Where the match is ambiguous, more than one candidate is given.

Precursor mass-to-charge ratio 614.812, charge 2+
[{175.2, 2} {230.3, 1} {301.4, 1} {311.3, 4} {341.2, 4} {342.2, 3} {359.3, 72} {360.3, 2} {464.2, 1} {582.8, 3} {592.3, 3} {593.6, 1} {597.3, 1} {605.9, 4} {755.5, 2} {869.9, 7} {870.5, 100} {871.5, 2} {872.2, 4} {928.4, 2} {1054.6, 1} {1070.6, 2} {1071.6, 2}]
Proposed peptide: [TMT6plex]-AYQYDPSR
How sure: 0.99
Mods: a TMT 6/10/11-plex tag on the N-terminus | Elemental formula: C52[13C]4H82N13[15N]O17 | Monoisotopic mass: 1227.6087 Da | Cleavages seen: 4 of 7 | From protein: GPI transamidase component PIG-T (PAPYR_3965, A0ABQ8UN67) | Location: 335-342 | Residues the ladder does not order: A1-Q3, P6-S7
Fragment assignments: 870.5 (b5), 359.3 (y3), 605.9 (prec-H2O²⁺), 341.2 (y3-H2O), 592.3 (b3), 871.5 (b5 13C), 755.5 (b4), 175.2 (y1), 360.3 (y3 13C), 1054.6 (b7)

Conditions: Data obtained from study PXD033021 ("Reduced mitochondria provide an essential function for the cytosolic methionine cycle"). organism=Paratrimastix pyriformis. Recorded for this sample: material: cells; tmt channels: differential centrifugation subcellular fractions (LOPIT). The protease here was trypsin. Fragmentation: CID; instrument: Orbitrap Fusion. The fragment scans are low resolution (about ±0.5 m/z).